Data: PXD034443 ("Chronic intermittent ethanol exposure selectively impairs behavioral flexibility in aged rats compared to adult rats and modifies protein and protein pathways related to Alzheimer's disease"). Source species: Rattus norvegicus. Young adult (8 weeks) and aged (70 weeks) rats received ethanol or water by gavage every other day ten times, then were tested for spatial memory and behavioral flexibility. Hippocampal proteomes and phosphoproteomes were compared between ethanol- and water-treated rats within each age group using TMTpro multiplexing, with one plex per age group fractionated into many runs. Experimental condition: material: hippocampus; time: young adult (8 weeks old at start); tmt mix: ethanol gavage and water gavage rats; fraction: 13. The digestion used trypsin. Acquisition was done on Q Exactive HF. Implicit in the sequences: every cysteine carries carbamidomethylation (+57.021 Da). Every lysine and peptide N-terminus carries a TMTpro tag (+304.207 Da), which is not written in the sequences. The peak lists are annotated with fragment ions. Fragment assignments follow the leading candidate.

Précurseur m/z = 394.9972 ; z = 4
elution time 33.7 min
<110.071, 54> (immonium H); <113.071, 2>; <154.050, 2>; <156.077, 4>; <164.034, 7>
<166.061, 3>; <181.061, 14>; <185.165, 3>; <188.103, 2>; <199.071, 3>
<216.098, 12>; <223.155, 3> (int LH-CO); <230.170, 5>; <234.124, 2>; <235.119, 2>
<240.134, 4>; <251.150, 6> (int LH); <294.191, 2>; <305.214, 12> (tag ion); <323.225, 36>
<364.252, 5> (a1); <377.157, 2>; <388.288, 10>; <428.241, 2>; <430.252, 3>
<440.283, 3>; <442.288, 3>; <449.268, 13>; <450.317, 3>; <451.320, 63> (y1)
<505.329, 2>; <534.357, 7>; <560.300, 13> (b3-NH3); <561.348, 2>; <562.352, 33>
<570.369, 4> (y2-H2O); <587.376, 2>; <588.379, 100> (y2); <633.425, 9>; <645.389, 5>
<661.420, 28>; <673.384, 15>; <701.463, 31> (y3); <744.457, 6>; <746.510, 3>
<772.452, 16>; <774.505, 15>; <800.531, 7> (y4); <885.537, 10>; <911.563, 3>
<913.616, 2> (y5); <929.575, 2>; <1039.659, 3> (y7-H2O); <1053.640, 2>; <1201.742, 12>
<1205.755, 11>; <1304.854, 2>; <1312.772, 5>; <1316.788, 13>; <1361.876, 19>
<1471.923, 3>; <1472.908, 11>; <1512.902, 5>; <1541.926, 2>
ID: SQGSLVLHK
Posterior probability: 99%
Modifications: only the fixed ones | Formula: C58[13C]14H123N15[15N]4O19 | Calculated monoisotopic mass: 1575.9594 Da | Precursor mass error: +0.2 ppm | Explained intensity: 44% | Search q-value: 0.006 | Protein match: Ras-related protein Ral-B (Ralb, P36860) | Position in protein: 8-16 | Taxon: Rattus norvegicus | Measured neutral mass: 1575.960 Da